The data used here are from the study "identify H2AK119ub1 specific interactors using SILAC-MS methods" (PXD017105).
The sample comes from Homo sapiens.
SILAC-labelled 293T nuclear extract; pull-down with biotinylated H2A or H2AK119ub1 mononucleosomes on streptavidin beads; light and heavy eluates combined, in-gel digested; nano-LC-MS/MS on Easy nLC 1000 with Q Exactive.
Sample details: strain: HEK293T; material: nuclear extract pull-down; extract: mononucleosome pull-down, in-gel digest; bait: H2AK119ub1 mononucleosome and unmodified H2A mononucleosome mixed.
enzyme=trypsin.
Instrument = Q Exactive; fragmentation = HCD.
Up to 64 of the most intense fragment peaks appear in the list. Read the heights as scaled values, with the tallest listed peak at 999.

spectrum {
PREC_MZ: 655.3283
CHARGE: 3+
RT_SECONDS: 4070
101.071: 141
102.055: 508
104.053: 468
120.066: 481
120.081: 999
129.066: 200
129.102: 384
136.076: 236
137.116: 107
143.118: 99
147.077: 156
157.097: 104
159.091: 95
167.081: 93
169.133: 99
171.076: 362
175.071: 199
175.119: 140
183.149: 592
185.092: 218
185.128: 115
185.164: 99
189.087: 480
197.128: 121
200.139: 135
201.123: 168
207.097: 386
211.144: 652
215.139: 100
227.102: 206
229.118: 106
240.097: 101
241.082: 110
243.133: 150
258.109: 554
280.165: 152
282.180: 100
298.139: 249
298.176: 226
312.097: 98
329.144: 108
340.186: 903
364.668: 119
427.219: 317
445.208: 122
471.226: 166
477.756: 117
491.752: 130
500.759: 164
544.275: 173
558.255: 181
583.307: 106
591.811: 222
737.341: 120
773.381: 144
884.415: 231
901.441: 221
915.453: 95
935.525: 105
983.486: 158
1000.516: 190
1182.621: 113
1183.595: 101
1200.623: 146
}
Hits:
  QEAKPEAFVLSPLEMSST, 0.90
Mods: none; Precursor error: +1.1 ppm; Share of listed intensity explained: 78%; Protein match: Mediator of DNA damage checkpoint protein 1 (MDC1, Q14676); Location: 2072-2089; Species: Homo sapiens; Observed mass: 1962.963 Da
Assigned peaks:
101.071 → a1+
102.055 → y1-H2O+
104.053 → imm M
120.066 → y1+
120.081 → imm F
147.077 → SS-CO internal
157.097 → SP-CO internal
167.081 → SP-H2O internal
175.071 → SS internal
183.149 → PL-CO internal
185.092 → SP internal
189.087 → y2-H2O+
200.139 → AK internal
201.123 → LS internal
207.097 → y2+
211.144 → PL internal
215.139 → LE-CO internal
227.102 → PE internal
240.097 → b2-H2O+
241.082 → b2-NH3+
243.133 → LE internal
258.109 → b2+
280.165 → LSP-H2O internal
298.139 → PEA internal
298.176 → LSP internal
329.144 → b3+
340.186 → PLE internal
427.219 → SPLE internal
445.208 → PEAF internal
471.226 → PLEM internal
491.752 → b9-H2O++
500.759 → b9++
544.275 → PEAFV internal
591.811 → b11-H2O++
737.341 → b7-NH3+
884.415 → b8-NH3+
901.441 → b8+
983.486 → b9-NH3+
1000.516 → b9+
1182.621 → b11-H2O+
1183.595 → b11-NH3+
1200.623 → b11+